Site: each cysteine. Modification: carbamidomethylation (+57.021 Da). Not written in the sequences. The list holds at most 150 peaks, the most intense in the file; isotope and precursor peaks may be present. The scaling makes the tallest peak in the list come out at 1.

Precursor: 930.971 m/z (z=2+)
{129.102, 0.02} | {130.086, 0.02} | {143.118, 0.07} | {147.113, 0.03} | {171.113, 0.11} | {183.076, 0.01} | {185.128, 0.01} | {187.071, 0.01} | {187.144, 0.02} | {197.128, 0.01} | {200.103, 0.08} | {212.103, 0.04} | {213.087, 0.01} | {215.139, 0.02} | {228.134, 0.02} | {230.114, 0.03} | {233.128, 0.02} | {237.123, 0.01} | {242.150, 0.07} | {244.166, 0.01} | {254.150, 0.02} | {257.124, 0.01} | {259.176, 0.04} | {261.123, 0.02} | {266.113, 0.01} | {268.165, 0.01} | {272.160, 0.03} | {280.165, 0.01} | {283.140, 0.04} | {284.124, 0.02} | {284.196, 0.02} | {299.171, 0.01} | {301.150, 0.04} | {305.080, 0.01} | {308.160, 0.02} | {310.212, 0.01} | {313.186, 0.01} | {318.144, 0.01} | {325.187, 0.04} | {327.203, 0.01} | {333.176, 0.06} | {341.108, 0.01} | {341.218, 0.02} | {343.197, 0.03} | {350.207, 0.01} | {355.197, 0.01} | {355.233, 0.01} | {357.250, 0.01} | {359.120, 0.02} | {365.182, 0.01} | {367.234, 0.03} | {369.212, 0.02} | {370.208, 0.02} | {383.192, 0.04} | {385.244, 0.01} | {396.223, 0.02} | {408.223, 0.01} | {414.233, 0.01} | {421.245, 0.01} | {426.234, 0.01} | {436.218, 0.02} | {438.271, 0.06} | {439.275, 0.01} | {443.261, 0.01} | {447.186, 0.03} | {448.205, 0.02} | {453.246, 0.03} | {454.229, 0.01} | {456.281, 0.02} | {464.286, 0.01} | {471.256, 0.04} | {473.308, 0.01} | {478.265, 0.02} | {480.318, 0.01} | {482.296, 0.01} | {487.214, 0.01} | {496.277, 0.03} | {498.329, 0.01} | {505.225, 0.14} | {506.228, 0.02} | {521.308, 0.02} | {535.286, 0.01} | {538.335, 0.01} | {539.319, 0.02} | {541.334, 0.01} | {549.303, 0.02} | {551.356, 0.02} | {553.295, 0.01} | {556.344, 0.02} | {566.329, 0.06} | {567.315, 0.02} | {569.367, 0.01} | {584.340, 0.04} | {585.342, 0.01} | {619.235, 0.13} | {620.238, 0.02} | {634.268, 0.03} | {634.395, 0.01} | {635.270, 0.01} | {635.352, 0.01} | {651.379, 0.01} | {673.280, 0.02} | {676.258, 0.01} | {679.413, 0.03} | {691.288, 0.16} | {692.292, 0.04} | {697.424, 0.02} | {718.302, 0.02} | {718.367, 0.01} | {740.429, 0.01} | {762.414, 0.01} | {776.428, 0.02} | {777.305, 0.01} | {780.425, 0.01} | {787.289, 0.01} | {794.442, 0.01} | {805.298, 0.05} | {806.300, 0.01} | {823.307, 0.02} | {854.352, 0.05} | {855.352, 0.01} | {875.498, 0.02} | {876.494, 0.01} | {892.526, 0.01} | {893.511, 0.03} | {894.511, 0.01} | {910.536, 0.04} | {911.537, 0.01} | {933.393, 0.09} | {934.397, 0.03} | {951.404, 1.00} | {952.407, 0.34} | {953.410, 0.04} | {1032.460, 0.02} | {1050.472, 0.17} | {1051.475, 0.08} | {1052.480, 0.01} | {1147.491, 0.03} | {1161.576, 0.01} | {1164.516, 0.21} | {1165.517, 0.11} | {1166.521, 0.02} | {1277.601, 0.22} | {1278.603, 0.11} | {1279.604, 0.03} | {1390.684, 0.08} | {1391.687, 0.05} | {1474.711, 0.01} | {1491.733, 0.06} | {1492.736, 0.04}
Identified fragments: 147.11 y1; 333.18 y3; 448.21 y4; 505.23 y5; 634.27 y6; 691.29 y7; 854.35 y8; 951.40 y9; 1050.47 y10; 1164.52 y11; 1277.60 y12; 1390.68 y13; 1491.73 y14; 171.11 b2; 242.15 b3; 370.21 b4; 471.26 b5; 584.34 b6; 697.42 b7; 910.54 b9; 129.10 y1-H2O; 130.09 y1-NH3; 487.21 y5-H2O; 673.28 y7-H2O; 933.39 y9-H2O; 1032.46 y10-H2O; 1147.49 y11-NH3; 1474.71 y14-NH3; 453.25 b5-H2O; 454.23 b5-NH3; 566.33 b6-H2O; 567.32 b6-NH3; 679.41 b7-H2O; 794.44 b8-NH3; 892.53 b9-H2O; 893.51 b9-NH3; 143.12 a2; 443.26 a5; 556.34 a6; 185.13 internal LA; 187.07 internal GE; 187.14 internal TL-CO; 197.13 internal VP; 200.10 internal AQ; 212.10 internal QT-H2O; 215.14 internal TL; 228.13 internal LN; 230.11 internal QT; 233.13 internal PY-CO; 261.12 internal PY; 283.14 internal AQT-H2O; 301.15 internal AQT; 313.19 internal LAQ; 318.14 internal PYG; 325.19 internal QTL-H2O; 327.20 internal LNV; 341.22 internal LLN; 343.20 internal QTL; 359.12 internal GEGD; 414.23 internal LAQT; 447.19 internal PYGE; 456.28 internal QTLL; 619.24 internal PYGEGD; 506.23 y5 M+1; 585.34 b6 M+1; 620.24 internal PYGEGD M+1; 635.27 y6 M+1; 692.29 y7 M+1; 855.35 y8 M+1; 894.51 b9-NH3 M+1; 911.54 b9 M+1; 934.40 y9-H2O M+1; 952.41 y9 M+1; 953.41 y9 M+2; 1051.48 y10 M+1; 1052.48 y10 M+2; 1165.52 y11 M+1; 1166.52 y11 M+2; 1278.60 y12 M+1; 1279.60 y12 M+2; 1391.69 y13 M+1; 1492.74 y14 M+1
Candidate: GLAQTLLNVPYGEGDGEK (confidence 0.99)
Mods: none | Elemental formula: C81H129N21O29 | Intensity explained: 82% | Backbone bonds with an ion: 15 of 17 | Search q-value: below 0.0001 | Species: Dicentrarchus labrax | Residues the ladder does not order: G1-L2, G16-E17

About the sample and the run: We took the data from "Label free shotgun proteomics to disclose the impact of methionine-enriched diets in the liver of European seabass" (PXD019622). Sample organism: Dicentrarchus labrax. Sample conditions: material: liver; time: 85 days of feeding. Proteolysis was carried out with trypsin. Mass spectrometer used: Q Exactive.